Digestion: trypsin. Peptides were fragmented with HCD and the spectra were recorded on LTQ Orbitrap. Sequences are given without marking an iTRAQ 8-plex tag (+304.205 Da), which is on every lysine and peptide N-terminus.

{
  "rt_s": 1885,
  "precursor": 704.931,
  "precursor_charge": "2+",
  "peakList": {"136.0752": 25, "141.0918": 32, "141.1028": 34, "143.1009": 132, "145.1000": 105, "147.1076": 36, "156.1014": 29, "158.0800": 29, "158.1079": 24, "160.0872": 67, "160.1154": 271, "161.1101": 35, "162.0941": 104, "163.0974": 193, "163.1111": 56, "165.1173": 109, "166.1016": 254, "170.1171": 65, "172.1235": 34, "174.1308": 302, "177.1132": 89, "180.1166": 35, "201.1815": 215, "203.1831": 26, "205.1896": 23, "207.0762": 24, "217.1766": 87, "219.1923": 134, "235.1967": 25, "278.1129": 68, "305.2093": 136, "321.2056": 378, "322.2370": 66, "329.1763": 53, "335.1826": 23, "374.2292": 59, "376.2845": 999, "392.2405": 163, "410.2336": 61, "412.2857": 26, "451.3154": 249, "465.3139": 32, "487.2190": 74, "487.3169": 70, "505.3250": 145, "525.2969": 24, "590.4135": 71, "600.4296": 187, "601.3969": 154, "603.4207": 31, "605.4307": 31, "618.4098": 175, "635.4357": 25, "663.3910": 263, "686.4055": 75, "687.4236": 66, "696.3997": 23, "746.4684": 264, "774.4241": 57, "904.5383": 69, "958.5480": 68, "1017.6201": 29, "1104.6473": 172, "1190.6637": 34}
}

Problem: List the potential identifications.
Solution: SLLQPN[Deamidated]K - 95%

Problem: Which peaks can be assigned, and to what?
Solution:
intact tag	305.2093
b1	392.2405
y1	451.3154
b2-18	487.3169
b2	505.3250
a3	590.4135
b3	618.4098
y3	663.3910
b4	746.4684
y4-17	774.4241
y5	904.5383
b6	958.5480
y6	1017.6201

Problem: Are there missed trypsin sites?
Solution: There are none.